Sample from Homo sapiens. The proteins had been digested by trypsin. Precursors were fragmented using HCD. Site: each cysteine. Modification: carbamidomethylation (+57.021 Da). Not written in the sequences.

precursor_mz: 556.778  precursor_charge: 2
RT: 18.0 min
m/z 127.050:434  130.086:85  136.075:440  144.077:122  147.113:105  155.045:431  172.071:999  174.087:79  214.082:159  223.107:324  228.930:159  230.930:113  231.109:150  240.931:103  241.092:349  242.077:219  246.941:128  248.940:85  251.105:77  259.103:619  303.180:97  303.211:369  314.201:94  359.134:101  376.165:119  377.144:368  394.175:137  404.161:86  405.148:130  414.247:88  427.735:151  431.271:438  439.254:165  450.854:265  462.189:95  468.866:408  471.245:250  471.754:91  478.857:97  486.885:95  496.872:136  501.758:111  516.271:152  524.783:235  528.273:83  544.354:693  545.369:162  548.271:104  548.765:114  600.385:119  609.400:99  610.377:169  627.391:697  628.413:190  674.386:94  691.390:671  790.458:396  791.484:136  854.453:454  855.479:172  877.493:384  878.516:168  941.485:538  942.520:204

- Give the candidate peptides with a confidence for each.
  GNSYM(ox)IQRK [99%]

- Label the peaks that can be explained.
  y1 = 147.113; y2 = 303.211; y3 = 431.271; y4 = 544.354; y5 = 691.390; y6 = 854.453; y7 = 941.485; y7^2+ = 471.245; y8^2+ = 528.273; b2 = 172.071; b3 = 259.103; y1-NH3 = 130.086; y3-NH3 = 414.247; y5-CH4SO = 627.391; y6-CH4SO = 790.458; b2-NH3 = 155.045; b3-H2O = 241.092; b3-NH3 = 242.077; a2 = 144.077; a3 = 231.109; imm Y = 136.075

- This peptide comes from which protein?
  Integrin alpha-3 (ITGA3, P26006), residues 222 to 230.

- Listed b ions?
  b2 and b3.

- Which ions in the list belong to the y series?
  y1, y2, y3, y4, y5, y6, y7 and y8.

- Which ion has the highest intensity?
  m/z 172.071 is identified as b2, representing the first 2 residues (GN), charge 1+.